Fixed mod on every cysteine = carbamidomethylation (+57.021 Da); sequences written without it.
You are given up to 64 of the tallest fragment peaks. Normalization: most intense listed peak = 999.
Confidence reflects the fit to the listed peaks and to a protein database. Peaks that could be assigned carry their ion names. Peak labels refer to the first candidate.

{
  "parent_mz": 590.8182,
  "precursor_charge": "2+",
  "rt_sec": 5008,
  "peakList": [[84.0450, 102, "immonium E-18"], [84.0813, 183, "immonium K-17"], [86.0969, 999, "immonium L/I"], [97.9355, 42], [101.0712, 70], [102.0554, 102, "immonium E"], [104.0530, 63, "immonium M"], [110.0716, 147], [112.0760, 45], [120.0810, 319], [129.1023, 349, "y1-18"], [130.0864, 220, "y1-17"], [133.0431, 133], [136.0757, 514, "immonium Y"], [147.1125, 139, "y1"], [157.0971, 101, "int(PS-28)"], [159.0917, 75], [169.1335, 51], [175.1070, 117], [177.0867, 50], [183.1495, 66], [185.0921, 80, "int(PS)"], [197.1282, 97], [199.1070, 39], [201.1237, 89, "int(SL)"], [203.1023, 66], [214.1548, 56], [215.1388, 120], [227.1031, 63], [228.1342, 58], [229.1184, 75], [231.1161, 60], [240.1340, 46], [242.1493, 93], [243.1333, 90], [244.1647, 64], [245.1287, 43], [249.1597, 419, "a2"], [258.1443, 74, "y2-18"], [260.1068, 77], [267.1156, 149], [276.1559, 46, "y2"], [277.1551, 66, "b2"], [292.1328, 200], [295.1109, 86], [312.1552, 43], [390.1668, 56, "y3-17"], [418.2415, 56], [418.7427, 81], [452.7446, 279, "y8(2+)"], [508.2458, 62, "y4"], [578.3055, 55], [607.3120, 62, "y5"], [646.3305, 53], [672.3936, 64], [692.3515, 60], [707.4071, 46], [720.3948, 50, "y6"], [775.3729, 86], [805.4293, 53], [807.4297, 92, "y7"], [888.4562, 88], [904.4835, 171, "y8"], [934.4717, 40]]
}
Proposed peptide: YIPSLVTMEK
Estimated confidence: almost certain, 99%
Mods: none
Explained intensity: 57%
Taxon: Nematostella vectensis
Neutral mass: 1179.622 Da
Order not shown by the fragments: Y1-I2, T7-M8

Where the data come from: Sample organism: Nematostella vectensis. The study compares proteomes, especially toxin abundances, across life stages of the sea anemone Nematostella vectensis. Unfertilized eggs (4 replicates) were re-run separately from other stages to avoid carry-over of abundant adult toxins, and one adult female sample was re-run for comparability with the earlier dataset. Enzyme used for proteolysis: trypsin. For these measurements the instrument was Q Exactive and fragmentation was done by HCD.